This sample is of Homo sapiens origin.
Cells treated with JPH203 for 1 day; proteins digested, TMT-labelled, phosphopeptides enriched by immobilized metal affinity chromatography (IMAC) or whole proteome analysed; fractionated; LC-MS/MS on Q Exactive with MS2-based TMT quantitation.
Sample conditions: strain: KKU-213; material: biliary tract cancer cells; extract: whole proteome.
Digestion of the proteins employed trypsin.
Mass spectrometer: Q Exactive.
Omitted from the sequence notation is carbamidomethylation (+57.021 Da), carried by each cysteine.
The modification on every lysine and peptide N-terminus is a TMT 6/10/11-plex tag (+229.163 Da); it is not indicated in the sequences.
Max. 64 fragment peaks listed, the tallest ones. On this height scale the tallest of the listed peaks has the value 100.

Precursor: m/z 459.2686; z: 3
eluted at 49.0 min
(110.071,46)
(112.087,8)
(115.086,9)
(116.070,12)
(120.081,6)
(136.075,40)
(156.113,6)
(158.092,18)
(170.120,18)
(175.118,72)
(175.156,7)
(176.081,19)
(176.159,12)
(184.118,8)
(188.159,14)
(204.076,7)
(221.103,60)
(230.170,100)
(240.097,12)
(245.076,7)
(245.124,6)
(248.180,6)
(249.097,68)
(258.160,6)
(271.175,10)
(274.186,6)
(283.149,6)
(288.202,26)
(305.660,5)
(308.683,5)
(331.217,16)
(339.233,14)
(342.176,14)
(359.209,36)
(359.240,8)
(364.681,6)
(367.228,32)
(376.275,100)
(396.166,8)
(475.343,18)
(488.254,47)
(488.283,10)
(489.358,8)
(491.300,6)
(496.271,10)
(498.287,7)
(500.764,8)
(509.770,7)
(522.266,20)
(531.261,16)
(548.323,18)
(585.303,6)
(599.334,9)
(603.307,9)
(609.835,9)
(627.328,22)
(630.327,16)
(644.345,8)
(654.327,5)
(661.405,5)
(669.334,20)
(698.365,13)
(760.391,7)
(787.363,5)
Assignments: y1 (376.275), whole tag (230.170), b1 (359.209), b3-NH3 (627.328), y3 (548.323), a1 (331.217), b4-NH3 (698.365), b7²⁺ (500.764), immonium R-NH3 (112.087), b2-NH3 (498.287), y2 (491.300), b2²⁺ (258.160), y4 (661.405)
Peptide: EREALGDK (prob. 99%)
Elemental formula: C53[13C]8H104N14[15N]2O19
Precursor mass error: -2.4 ppm
Intensity explained: 29%
Taxon: Homo sapiens
Neutral mass: 1374.784 Da